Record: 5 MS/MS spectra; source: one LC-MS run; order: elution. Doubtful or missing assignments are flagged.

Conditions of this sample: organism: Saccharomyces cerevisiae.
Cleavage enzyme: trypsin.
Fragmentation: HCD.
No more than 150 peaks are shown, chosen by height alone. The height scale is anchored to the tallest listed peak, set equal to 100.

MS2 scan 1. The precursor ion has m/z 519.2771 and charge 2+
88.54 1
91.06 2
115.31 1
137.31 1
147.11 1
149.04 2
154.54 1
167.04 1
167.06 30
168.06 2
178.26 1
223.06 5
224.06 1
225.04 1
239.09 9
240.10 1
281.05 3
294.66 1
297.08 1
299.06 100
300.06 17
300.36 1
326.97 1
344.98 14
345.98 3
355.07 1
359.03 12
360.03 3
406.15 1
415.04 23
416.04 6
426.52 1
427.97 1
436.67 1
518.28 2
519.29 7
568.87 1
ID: not identified
Neutral mass: 1036.540 Da

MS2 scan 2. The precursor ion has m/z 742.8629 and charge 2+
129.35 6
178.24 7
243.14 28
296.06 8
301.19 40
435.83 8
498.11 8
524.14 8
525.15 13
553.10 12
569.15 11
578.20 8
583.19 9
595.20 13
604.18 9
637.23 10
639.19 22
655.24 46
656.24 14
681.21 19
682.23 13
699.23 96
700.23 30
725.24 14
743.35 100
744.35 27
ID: not identified
Neutral mass: 1483.711 Da

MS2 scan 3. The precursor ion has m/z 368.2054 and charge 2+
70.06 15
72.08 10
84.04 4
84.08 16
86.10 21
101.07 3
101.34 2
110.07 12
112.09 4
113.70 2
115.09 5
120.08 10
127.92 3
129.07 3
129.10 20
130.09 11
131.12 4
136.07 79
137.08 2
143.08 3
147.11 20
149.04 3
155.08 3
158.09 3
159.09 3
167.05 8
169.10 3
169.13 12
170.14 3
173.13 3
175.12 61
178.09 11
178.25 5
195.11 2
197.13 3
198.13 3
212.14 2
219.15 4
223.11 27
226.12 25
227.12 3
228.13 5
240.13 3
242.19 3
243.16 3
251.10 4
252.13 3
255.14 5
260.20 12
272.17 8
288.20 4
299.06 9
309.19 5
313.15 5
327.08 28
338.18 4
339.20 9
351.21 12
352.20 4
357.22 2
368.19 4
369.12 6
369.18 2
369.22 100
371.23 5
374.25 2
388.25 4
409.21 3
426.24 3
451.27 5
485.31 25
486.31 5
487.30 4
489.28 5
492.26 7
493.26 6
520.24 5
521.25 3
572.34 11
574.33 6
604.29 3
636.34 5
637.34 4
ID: unidentified
Neutral mass: 734.396 Da

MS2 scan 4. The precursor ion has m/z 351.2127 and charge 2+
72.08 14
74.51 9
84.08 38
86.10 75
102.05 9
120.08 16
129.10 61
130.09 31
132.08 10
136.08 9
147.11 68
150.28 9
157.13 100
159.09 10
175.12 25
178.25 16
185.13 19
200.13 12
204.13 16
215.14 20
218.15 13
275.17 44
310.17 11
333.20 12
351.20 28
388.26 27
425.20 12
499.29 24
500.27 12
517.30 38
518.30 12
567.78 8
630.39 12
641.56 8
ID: ALEIGAK (near certain)
Intensity explained: 70% | Neutral mass: 700.411 Da
Peak labels: 147.11 y1, 218.15 y2, 275.17 y3, 388.26 y4, 517.30 y5, 630.39 y6, 185.13 b2, 129.10 y1-H2O, 130.09 y1-NH3, 499.29 y5-H2O, 500.27 y5-NH3, 157.13 a2, 84.08 imm(K-NH3), 86.10 imm(L/I), 102.05 imm(E), 518.30 y5 iso1

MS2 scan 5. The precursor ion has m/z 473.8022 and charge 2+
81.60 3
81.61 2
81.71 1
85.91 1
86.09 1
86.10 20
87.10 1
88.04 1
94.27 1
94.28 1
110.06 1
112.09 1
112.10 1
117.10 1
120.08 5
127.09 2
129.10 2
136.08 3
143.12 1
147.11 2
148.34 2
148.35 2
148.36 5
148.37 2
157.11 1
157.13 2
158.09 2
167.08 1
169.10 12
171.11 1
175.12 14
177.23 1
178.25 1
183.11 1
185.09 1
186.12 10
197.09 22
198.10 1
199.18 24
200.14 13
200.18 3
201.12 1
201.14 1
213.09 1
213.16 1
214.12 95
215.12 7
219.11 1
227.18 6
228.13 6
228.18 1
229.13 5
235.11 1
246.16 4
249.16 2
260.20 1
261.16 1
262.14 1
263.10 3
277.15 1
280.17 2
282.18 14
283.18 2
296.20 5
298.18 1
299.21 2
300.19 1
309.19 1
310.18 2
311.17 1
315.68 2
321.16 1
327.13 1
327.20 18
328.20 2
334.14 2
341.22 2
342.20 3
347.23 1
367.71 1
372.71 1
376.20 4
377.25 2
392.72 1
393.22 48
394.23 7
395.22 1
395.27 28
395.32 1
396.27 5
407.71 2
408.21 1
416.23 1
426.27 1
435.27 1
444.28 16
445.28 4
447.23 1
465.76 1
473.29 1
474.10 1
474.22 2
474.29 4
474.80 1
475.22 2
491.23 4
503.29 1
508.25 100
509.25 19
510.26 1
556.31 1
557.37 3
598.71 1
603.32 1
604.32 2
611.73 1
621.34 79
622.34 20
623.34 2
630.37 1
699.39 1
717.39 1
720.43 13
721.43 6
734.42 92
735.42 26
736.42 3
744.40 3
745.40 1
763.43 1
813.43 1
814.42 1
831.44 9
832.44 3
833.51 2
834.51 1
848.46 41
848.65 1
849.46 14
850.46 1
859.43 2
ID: LLYIPLSK (likely)
Neutral mass: 945.590 Da
Peak labels: 147.11 y1, 347.23 y3, 444.28 y4, 557.37 y5, 720.43 y6, 833.51 y7, 227.18 b2, 129.10 y1-H2O, 426.27 y4-H2O, 199.18 a2, 86.10 imm(L/I), 136.08 imm(Y), 87.10 imm(L/I) iso1, 200.18 a2 iso1, 228.18 b2 iso1, 445.28 y4 iso1, 721.43 y6 iso1, 834.51 y7 iso1
Looks chimeric with: VNLIDFAR [z=2] - 175.12 y1, 214.12 b2, 246.16 y2, 327.20 b3, 393.22 y3, 508.25 y4, 621.34 y5, 734.42 y6, 848.46 y7